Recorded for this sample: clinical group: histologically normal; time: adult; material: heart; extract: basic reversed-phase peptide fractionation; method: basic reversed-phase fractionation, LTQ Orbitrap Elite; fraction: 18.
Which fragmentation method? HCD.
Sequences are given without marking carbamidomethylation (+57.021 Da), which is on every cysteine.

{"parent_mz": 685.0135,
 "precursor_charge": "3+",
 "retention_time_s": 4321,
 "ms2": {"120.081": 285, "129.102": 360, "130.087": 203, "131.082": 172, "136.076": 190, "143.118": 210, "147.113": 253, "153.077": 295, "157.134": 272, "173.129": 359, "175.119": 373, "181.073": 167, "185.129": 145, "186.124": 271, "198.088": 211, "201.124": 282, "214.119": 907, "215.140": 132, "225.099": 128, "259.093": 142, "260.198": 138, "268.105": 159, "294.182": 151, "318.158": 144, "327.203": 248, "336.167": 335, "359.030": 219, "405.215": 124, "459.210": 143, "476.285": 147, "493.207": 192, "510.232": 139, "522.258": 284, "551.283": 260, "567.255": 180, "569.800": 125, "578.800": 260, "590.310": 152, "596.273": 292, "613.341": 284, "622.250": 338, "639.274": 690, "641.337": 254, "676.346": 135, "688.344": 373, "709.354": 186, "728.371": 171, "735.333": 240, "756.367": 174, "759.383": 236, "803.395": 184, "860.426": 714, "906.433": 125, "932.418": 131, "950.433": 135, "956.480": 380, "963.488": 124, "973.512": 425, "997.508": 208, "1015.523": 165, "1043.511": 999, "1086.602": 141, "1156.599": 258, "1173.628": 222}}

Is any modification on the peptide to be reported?
Yes, as follows: carbamylation on the N-terminus.

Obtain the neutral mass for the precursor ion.
It comes to 2052.019 Da, via (m/z − 1.00728) × 3.

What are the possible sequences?
(carb)-HSIEEIQSLITAHEQFK
Conf.: very high

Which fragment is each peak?
y1 +K (147.113); y2 +F (294.182); y4 +EQ (551.283); y5 +H (688.344); y6 +A (759.383); y7 +T (860.426); y8 +I (973.512); y9 +L (1086.602); y10 +S (1173.628); b1 +(carb)-H (181.073); b2 +S (268.105); b4 +IE (510.232); b5 +E (639.274); y1-H2O (129.102); y1-NH3 (130.087); y3-NH3 (405.215); y8-NH3 (956.480); y10-NH3 (1156.599); y10-NH3++ (578.800); a1 (153.077); int(SIEE) (459.210); F immonium (120.081)

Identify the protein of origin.
Alpha-actinin-2 (ACTN2, P35609), residues 546 to 562.

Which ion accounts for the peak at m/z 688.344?
m/z 688.344, ion y5, the last 5 residues (HEQFK), charge 1+.

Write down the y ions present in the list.
y1, y2, y4, y5, y6, y7, y8, y9 and y10.

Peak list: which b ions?
b1, b2, b4 and b5.